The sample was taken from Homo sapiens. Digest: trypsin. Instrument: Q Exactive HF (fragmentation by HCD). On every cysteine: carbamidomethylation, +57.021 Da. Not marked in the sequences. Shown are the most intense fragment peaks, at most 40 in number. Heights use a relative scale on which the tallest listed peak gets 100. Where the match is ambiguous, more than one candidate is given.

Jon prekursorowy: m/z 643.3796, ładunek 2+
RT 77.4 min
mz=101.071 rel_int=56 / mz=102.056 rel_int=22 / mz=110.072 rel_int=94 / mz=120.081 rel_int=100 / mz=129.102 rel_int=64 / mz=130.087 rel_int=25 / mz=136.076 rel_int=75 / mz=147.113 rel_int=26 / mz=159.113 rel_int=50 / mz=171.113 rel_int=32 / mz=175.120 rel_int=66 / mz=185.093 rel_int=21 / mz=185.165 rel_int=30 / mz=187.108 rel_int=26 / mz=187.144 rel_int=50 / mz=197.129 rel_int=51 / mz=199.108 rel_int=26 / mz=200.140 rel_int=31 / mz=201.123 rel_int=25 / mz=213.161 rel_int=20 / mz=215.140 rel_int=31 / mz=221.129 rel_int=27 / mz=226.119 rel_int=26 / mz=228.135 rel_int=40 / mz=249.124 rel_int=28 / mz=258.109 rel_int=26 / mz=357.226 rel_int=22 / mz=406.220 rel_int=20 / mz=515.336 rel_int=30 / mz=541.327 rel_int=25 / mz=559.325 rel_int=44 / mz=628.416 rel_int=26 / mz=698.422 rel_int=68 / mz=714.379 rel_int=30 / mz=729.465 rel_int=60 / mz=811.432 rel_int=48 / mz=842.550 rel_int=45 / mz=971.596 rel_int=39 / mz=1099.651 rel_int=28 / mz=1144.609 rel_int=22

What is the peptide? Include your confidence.
SVQELTIVLQR (confidence 0.99)

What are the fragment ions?
mz,ion
101.071,imm. Q
102.056,imm. E
159.113,a2
175.120,y1
187.108,b2
515.336,y4
541.327,y9-H2O^2
628.416,y5
729.465,y6
842.550,y7
971.596,y8
1099.651,y9

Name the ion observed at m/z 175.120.
Assignment for m/z 175.120: y1, i.e. the last residue (R), charge 1+.

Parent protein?
Roquin-2 (RC3H2, Q9HBD1), residues 330 to 340.